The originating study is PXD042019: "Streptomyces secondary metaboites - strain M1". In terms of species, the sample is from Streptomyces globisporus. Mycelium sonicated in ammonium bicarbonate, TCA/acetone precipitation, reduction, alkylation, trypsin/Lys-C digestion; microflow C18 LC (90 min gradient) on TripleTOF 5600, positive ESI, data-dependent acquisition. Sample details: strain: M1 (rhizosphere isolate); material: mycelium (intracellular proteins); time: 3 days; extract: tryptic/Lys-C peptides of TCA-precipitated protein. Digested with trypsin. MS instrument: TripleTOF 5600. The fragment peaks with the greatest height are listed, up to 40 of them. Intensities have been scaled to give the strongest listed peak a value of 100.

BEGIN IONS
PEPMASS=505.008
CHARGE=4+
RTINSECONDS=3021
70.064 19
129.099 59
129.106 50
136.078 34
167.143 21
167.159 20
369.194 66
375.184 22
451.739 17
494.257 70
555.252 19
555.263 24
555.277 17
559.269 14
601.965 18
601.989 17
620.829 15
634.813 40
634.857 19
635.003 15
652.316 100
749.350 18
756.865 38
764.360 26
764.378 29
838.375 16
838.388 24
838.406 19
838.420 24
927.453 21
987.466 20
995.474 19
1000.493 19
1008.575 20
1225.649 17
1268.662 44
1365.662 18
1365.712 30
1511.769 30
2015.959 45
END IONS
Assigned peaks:
| m/z | ion |
|---|---|
| 369.194 | y(3) +HGR |
| 555.263 | y(5) +GE |
| 652.316 | y(6) +P |
| 375.184 | y(7)++ +P |
| 1365.662 | y(12) |
| 756.865 | y(13)++ +F |
| 838.406 | y(14)++ +Y |
| 559.269 | y(14)+++ |
| 601.965 | y(15)+++ +K |
| 635.003 | y(16)+++ +V |
| 1268.662 | b(10) |
| 634.813 | b(10)++ |
| 1365.712 | b(11) +P |
| 764.360 | b(6)-NH3 |
| 70.064 | Imm-P |
| 136.078 | Imm-Y |
Hits:
1. (carb)-AVKYFEARPYPPGEHGR (80%)
2. none of these (20%)